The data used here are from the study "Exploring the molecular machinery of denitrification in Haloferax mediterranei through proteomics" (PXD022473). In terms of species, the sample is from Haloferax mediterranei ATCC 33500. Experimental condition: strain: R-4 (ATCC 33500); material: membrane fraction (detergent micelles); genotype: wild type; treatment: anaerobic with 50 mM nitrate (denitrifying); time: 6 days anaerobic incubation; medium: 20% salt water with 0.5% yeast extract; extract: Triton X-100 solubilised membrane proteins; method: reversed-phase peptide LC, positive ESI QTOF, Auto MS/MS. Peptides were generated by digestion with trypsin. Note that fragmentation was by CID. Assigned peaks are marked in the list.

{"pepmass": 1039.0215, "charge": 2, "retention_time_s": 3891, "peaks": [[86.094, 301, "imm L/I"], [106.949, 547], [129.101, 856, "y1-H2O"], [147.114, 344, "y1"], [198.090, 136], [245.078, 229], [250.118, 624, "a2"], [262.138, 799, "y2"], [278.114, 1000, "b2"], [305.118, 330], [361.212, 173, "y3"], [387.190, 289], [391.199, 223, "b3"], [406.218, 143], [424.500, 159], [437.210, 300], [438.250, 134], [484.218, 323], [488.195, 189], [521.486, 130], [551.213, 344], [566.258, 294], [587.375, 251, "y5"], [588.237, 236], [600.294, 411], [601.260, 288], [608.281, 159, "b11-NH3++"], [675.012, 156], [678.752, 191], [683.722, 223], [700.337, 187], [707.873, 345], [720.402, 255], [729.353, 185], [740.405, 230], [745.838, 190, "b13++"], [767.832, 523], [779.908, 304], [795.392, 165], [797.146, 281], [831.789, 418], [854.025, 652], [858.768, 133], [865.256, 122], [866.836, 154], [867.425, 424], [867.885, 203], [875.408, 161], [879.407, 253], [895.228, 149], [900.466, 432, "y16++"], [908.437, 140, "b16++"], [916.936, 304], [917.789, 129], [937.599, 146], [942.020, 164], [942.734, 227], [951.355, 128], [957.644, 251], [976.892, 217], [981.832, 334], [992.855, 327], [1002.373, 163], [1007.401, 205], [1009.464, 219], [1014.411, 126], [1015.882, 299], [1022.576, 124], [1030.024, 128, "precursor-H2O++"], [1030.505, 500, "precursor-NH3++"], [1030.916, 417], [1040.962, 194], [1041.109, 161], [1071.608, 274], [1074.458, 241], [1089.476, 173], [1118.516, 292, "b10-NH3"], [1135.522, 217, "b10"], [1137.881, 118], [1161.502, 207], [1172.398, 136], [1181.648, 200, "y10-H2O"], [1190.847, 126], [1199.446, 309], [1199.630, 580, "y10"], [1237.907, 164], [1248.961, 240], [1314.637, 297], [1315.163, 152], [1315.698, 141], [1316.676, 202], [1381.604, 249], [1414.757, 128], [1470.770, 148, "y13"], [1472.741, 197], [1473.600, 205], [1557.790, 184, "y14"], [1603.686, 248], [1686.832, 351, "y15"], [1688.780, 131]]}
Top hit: NYIESGVDEKPEELLVDK - 99%
Modifications: none | Formula: C91H145N21O34 | Mass error: +1.0 ppm | Bonds covered: 10 of 17 | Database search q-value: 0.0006 | Protein match: Catalase-peroxidase (perA, I3R5Q4) | Position in protein: 569-586 | Neutral mass: 2076.028 Da | Order not shown by the fragments: N1-Y2, G6-D8, E9-K10, P11-E13